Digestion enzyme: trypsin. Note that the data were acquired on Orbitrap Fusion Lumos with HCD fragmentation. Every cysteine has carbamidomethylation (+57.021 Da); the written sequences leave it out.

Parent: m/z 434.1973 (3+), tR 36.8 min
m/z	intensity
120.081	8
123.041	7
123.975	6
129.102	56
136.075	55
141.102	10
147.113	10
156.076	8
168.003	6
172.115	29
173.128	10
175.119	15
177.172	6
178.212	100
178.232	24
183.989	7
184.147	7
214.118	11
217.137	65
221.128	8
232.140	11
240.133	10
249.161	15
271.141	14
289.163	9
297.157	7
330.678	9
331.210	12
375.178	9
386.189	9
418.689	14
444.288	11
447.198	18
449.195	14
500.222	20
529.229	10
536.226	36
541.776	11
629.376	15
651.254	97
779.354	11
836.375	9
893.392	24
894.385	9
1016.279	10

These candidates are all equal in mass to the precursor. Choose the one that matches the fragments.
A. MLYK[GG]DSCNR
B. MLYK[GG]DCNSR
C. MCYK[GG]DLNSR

Option A, MLYK[GG]DSCNR. Matched b and y ions: 7 for A, 5 for B and 1 for C.

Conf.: 99%
Annotation: y1 (175.119); y2 (289.163); y3 (449.195); y4 (536.226); y5 (651.254); y6 (893.392); y6^2 (447.198); a2 (217.137); imm(Y) (136.075)